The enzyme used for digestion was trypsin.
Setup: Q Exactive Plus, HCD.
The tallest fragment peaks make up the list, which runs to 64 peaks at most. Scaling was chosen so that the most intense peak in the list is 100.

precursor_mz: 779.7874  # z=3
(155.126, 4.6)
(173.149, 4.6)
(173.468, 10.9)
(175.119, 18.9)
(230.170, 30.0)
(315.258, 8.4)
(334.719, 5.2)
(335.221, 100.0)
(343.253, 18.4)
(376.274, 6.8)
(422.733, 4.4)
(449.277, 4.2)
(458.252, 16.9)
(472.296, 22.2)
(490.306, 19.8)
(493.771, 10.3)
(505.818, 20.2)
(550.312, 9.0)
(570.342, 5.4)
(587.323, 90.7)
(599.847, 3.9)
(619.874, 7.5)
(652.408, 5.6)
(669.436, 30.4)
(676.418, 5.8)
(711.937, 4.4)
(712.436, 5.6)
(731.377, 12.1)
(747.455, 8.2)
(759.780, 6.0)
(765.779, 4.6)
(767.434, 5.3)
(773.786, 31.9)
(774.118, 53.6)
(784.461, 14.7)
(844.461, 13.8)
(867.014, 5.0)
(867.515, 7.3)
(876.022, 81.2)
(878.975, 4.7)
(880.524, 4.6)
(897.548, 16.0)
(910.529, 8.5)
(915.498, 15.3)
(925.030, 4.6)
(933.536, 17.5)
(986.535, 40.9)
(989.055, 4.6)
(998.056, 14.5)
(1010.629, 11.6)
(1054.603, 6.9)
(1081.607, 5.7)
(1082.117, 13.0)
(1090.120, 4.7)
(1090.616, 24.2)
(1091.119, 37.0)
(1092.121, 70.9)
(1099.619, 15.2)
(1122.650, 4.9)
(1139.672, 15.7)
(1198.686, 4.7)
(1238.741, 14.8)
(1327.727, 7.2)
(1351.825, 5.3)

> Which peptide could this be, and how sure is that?
[TMT6plex]-LEN[Deamidated]GSLAAIVEIIDHK[TMT6plex]R (99%)

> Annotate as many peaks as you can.
335.221 [y(3)++] | 587.323 [b(3)] | 876.022 [y(14)++] | 774.118 [prec-NH3+++] | 986.535 [b(8)] | 773.786 [prec-H2O+++] | 669.436 [y(3)] | 230.170 [whole tag] | 472.296 [b(2)] | 505.818 [y(6)++] | 175.119 [y(1)] | 343.253 [b(1)] | 933.536 [y(15)++] | 897.548 [y(5)] | 1139.672 [y(7)] | 915.498 [b(7)] | 1099.619 [b(9)] | 1238.741 [y(8)] | 784.461 [y(4)] | 998.056 [y(16)++] | 844.461 [b(6)] | 1082.117 [b(16)++] | 731.377 [b(5)] | 1010.629 [y(6)] | 315.258 [a(1)] | 747.455 [y(11)++] | 619.874 [y(8)++] | 867.515 [y(14)-NH3++] | 1327.727 [b(11)] | 676.418 [y(9)++] | 1081.607 [b(9)-H2O] | 652.408 [y(3)-NH3] | 712.436 [y(10)++ isotope] | 570.342 [y(7)++] | 767.434 [y(4)-NH3] | 1351.825 [y(9)] | 867.014 [y(14)-H2O++] | 1122.650 [y(7)-NH3] | 1198.686 [b(10)] | 925.030 [y(15)-NH3++] | 880.524 [y(5)-NH3] | 989.055 [y(16)-H2O++] | 711.937 [y(10)++] | 449.277 [y(5)++]

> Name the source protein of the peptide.
60S ribosomal protein L14-like protein (CTHT_0014490, G0S1R0, Chaetomium thermophilum), residues 22 to 38.

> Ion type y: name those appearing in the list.
y1, y3, y4, y5, y6, y7, y8, y9, y10, y11, y14, y15 and y16.

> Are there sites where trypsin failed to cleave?
1 (after K16).

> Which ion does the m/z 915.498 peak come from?
m/z 915.498 represents b(7), namely the first 7 residues (LENGSLA), charge 1+.